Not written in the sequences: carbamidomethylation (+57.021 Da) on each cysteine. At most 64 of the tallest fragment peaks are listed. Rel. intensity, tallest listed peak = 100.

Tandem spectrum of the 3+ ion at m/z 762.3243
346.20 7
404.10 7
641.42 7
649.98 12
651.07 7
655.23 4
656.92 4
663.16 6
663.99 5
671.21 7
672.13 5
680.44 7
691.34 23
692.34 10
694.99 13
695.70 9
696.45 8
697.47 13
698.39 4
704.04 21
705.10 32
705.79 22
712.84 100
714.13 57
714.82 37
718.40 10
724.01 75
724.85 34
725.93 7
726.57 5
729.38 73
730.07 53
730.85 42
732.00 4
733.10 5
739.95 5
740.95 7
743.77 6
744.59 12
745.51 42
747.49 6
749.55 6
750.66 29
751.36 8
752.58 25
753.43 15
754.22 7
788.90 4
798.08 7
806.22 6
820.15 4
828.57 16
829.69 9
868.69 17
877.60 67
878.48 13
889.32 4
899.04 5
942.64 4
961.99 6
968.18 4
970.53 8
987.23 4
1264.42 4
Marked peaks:
- y6, 691.34
- y7, 806.22
- y8, 987.23
- y15^2, 877.60
- y18^3, 694.99
- y19^3, 724.01
- b4, 404.10
- b12^2, 649.98
- b14^2, 798.08
- y8-H3PO4, 889.32
- y15-H3PO4^2 or y14^2, 828.57
- y15-H2O^2 or y15-NH3^2, 868.69
- p-H3PO4^3, 729.38
- y6+i, 692.34
Candidates: {"DSNSKPPSNKQDT[Phospho]DTEDAQK": 0.70, "DSNSKPPS[Phospho]NKQDTDTEDAQK": 0.10}
The peaks do not settle the modification site.
Measured neutral mass: 2283.951 Da

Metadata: Sampled organism(s): Mus musculus. Global hippocampal phosphoproteome profiling of the 5XFAD familial Alzheimer's disease mouse model versus wild-type mice across three ages (three, six and nine months) with equal numbers of males and females. These runs belong to the nine-month time point. Recorded for this sample: material: hippocampus; time: 9 months of age; extract: TiO2-enriched phosphopeptides. The protease used was trypsin. Instrument and fragmentation method: LTQ Orbitrap Elite, CID. Expect fragment mass errors of up to 0.5 m/z.